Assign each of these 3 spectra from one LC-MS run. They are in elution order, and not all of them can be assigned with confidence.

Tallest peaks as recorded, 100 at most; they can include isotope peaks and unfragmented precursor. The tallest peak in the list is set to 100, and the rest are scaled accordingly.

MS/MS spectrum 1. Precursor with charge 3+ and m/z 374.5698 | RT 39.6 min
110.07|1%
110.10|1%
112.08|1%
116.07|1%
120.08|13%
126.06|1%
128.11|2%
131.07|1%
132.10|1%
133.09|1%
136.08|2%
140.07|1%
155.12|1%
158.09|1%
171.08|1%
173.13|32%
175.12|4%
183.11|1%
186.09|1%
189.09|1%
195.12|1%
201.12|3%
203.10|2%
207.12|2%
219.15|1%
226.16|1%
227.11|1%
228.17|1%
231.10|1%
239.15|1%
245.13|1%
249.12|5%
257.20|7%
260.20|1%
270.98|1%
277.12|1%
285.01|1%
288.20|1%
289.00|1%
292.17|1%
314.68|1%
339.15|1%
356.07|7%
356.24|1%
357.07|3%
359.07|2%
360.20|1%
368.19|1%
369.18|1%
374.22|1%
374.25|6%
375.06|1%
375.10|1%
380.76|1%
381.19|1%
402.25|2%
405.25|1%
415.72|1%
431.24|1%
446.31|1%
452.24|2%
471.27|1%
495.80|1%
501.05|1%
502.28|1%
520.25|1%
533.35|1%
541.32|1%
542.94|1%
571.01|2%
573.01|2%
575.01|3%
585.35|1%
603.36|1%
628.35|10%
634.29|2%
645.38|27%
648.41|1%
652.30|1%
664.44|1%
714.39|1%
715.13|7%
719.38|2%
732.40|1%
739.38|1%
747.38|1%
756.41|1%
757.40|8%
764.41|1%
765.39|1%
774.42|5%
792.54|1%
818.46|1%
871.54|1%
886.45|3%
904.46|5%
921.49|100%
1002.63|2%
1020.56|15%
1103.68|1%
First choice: TEVKKIYKL - 0.60
Peak labels:
132.10,y1
260.20,y2
664.44,y5
792.54,y6
446.31,y7(2+)
231.10,b2
495.80,b8(2+)
405.25,y3-H2O
1002.63,y8-H2O
203.10,a2
136.08,Y immonium
Looks chimeric with: TVFESRNLR (3+), giving y1 175.12, b2 201.12, y2 288.20, y3 402.25, y5 645.38, y6 774.42, y7 921.49, y8 1020.56

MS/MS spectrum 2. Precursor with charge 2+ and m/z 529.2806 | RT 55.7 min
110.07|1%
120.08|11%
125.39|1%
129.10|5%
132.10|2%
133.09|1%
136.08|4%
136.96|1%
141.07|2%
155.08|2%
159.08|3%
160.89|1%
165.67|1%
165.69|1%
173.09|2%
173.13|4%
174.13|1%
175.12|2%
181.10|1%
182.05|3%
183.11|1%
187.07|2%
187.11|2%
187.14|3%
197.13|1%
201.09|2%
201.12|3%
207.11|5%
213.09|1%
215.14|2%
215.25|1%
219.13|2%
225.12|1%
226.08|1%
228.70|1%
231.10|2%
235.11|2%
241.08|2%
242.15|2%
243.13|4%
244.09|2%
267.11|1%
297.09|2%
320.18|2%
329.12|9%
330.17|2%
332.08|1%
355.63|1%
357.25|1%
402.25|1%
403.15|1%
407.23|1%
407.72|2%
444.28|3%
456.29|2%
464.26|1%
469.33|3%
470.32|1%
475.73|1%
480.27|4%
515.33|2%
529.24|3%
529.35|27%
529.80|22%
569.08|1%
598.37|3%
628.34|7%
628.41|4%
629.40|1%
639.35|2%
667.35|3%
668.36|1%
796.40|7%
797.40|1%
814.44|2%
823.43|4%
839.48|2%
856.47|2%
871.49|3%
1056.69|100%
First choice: GENELASPKL - 0.90
Chemical formula: C45H76N12O17
Precursor mass error: +1.4 ppm
Cleavages seen: 5 of 9
Species: Homo sapiens
Order not shown by the fragments: G1-E2, N3-E4, L5-A6, P8-K9
Peak labels:
132.10,y1
357.25,y3
444.28,y4
628.41,y6
871.49,y8
187.07,b2
159.08,a2

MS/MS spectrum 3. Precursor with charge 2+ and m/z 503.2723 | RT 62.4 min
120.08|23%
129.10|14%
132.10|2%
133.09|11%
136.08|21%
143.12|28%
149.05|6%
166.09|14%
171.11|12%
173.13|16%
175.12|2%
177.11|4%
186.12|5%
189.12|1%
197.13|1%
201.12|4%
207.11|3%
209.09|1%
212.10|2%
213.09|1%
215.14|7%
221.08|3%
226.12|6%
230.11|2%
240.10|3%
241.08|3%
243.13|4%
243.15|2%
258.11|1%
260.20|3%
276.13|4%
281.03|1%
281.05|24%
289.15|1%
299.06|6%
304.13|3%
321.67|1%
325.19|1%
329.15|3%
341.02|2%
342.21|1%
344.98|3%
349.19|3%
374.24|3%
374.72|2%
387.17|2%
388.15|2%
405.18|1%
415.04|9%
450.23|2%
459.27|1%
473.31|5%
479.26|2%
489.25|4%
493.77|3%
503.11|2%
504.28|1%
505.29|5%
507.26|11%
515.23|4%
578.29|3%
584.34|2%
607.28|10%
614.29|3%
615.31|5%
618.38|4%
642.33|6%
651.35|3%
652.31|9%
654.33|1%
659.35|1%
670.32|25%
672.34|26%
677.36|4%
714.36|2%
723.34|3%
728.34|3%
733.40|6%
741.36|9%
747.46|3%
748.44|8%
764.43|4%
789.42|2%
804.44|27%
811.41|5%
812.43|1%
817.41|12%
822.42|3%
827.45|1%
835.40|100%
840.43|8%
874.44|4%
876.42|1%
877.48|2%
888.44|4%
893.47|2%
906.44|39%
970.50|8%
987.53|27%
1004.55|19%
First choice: QEFQVNKL - 0.90
Chemical formula: C45H72N12O14
Precursor mass error: +0.9 ppm
Cleavages seen: 7 of 7
Species: Homo sapiens
Order not shown by the fragments: none
Peak labels:
132.10,y1
260.20,y2
374.24,y3
473.31,y4
748.44,y6
374.72,y6(2+)
877.48,y7
258.11,b2
405.18,b3
874.44,b7
584.34,y5-NH3
240.10,b2-H2O
241.08,b2-NH3
387.17,b3-H2O
388.15,b3-NH3
515.23,b4-H2O
614.29,b5-H2O
728.34,b6-H2O
230.11,a2
120.08,F immonium
Looks chimeric with: VAYGKGTYF (2+), giving y1 166.09, b2 171.11, y2 329.15, y5 615.31, y6 672.34, b7 677.36, y7 835.40, b8 840.43, y8 906.44

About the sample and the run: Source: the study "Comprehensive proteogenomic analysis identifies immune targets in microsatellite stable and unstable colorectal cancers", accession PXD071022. The material is from Homo sapiens. Undigested sample; no protease applied. Data acquired on Orbitrap Ascend.